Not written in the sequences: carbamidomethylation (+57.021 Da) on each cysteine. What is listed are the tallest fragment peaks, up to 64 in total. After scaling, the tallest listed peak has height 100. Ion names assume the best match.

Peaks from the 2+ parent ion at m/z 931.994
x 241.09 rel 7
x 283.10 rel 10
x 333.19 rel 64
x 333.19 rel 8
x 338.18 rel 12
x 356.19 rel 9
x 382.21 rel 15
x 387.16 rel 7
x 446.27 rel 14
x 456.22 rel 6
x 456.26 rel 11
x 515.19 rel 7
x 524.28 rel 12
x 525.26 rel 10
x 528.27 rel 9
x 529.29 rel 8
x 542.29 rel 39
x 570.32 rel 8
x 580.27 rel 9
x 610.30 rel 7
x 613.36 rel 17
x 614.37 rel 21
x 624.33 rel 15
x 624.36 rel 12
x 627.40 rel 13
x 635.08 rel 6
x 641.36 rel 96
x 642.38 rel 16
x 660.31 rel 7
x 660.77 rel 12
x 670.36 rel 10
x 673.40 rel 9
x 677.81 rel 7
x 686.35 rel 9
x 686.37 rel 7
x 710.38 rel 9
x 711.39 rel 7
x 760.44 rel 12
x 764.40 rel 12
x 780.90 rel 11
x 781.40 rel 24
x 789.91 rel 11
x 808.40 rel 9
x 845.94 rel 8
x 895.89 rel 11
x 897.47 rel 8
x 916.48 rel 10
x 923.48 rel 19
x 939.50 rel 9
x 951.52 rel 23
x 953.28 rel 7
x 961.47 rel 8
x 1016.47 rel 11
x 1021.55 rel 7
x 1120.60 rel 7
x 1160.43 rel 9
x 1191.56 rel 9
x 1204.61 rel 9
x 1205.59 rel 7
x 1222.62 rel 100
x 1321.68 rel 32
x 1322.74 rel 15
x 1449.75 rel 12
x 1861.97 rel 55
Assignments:
| m/z | ion |
|---|---|
| 333.19 | y3 |
| 446.27 | y4 |
| 524.28 | b5-H2O |
| 525.26 | b5-NH3 |
| 542.29 | b5 |
| 613.36 | a6 |
| 624.33 | b6-NH3 |
| 641.36 | b6 |
| 673.40 | y6 |
| 710.38 | b7-H2O |
| 760.44 | y7 |
| 780.90 | y14-NH3++ |
| 845.94 | y15++ |
| 923.48 | precursor-NH3++ |
| 1021.55 | y9 |
| 1204.61 | y11-H2O |
| 1205.59 | y11-NH3 |
| 1222.62 | y11 |
| 1321.68 | y12 |
| 1449.75 | y13 |
Sequences that fit: {"TAIQQVSNAW[Trp->Kynurenin]SNLLASR": "probable"}
Chemical formula: C79H131N25O27
Theoretical neutral mass: 1861.9646 Da
Matched intensity: 50%
Bond coverage: 9 of 16
Species: Caulobacter vibrioides
Measured neutral mass: 1861.973 Da
Order not fixed by the main ion series: T1-A2, I3-Q4, S7-N8, A9-W10, N12-L13, A15-R17

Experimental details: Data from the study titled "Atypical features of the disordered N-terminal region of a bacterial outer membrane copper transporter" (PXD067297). Taxonomy: Caulobacter vibrioides NA1000. Sample details: strain: NA1000; medium: PYE. Proteolytic enzyme: trypsin. Spectra were acquired on timsTOF Pro.